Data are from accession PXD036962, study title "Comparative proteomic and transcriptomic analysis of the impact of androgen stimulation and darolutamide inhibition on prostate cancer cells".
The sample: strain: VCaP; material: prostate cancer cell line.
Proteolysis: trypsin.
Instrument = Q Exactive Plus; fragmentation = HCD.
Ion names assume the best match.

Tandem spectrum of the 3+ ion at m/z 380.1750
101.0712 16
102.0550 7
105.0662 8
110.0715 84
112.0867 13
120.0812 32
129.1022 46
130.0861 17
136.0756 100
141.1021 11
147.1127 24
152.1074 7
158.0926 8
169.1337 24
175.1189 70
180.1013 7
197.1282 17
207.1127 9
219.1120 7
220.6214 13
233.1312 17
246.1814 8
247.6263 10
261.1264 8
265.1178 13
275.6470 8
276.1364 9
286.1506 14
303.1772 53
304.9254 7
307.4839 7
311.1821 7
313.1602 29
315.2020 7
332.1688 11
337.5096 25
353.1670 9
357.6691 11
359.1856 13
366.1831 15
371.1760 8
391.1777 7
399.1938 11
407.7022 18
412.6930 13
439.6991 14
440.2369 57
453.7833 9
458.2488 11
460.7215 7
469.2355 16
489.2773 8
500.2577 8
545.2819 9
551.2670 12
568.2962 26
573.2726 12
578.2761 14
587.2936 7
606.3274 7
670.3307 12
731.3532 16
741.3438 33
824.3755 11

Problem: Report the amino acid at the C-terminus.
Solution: Arginine, written R.

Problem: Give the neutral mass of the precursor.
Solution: Using (m/z − 1.00728) × 3, the mass is 1137.503 Da.

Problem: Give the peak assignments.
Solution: 175.12 = y1, 303.18 = y2, 440.24 = y3, 220.62 = y3++, 568.30 = y4, 731.35 = y5, 366.18 = y5++, 439.70 = y6++, 261.13 = b2, 158.09 = y1-NH3, 286.15 = y2-NH3, 551.27 = y4-NH3, 276.14 = y4-NH3++, 357.67 = y5-NH3++, 407.70 = y6-CH4SO++, 197.13 = b2-CH4SO, 233.13 = a2, 101.07 = imm. Q, 110.07 = imm. H, 112.09 = imm. R-NH3, 136.08 = imm. Y

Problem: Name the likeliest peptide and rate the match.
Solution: M(+15.99)LM(+15.99)YQHQR
Match confidence: secure

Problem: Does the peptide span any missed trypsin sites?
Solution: No, none.

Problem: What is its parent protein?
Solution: tRNA (guanine(26)-N(2))-dimethyltransferase (TRMT1, Q9NXH9), residues 215 to 222.

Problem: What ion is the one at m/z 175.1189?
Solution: m/z 175.1189 corresponds to y1, i.e. the last residue (R), charge 1+.

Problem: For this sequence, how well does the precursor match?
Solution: The theoretical m/z is 380.1759, which gives an error of -2.4 ppm.